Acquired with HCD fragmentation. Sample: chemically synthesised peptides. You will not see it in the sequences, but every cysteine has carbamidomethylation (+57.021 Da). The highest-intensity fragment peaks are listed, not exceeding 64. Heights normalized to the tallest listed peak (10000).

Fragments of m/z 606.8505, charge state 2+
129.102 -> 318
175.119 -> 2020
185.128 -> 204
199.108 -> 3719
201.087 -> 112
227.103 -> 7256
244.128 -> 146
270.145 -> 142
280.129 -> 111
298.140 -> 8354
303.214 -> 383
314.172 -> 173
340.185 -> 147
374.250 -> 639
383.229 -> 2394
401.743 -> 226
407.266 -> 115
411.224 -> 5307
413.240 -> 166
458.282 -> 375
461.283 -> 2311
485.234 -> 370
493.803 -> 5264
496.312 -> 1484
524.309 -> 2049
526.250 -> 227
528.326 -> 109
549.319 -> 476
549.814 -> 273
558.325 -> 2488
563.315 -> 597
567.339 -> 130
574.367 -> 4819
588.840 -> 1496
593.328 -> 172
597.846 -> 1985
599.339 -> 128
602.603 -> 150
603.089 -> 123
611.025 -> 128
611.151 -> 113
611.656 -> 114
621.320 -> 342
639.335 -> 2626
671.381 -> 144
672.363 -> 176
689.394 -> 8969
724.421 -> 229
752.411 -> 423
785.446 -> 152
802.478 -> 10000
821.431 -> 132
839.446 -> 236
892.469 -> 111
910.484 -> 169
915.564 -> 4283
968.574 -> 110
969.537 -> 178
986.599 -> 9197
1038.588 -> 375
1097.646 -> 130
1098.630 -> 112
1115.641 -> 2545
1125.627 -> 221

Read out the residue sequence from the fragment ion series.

For precursor m/z 606.8505 and charge 2+: neutral mass 1211.686 Da.

The y ladder begins at 19.018 (water plus a proton) and is read from the C-terminus:
y1 175.119: +156.101 = R
y2 303.214: +128.095 = K
y3 374.250: +71.036 = A
y4 461.283: +87.033 = S
y5 574.367: +113.084 = L/I
y6 689.394: +115.027 = D
y7 802.478: +113.084 = L/I
y8 915.564: +113.086 = L/I
y9 986.599: +71.035 = A
y10 1115.641: +129.042 = E
Gap between the last y ion and the whole peptide (MH+): 97.05 = P

b-ion series, N-terminus onward, starting at 1.007 (a proton):
b2 227.103: +226.096 = a gap that could be E + P
b3 298.140: +71.037 = A
b4 411.224: +113.084 = L/I
b5 524.309: +113.085 = L/I
b6 639.335: +115.026 = D
b8 839.446: +200.111 = a gap that could be L/I + S, or T + V
b9 910.484: +71.038 = A
b10 1038.588: +128.104 = K
Interval from the last b ion to the full peptide (MH+ less H2O): 156.10 = R

Match: PEALLDLSAKR, calculated mass 1211.687 Da. These steps cannot tell L from I.

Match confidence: 99%
Marked peaks: {"175.12": "y1 +R", "303.21": "y2 +K", "374.25": "y3 +A", "461.28": "y4 +S", "574.37": "y5 +L", "689.39": "y6 +D", "802.48": "y7 +L", "401.74": "y7²⁺", "915.56": "y8 +L", "458.28": "y8²⁺", "986.60": "y9 +A", "493.80": "y9²⁺", "1115.64": "y10 +E", "558.33": "y10²⁺", "227.10": "b2 +PE", "298.14": "b3 +A", "411.22": "b4 +L", "524.31": "b5 +L", "639.34": "b6 +D", "839.45": "b8 +LS", "910.48": "b9 +A", "1038.59": "b10 +K", "671.38": "y6-H2O", "672.36": "y6-NH3", "785.45": "y7-NH3", "549.32": "y10-H2O²⁺", "549.81": "y10-NH3²⁺", "280.13": "b3-H2O", "621.32": "b6-H2O", "892.47": "b9-H2O", "199.11": "a2", "270.15": "a3", "383.23": "a4", "496.31": "a5", "597.85": "p-H2O²⁺", "185.13": "int AL", "201.09": "int EA", "314.17": "int EAL", "413.24": "int ALLD"}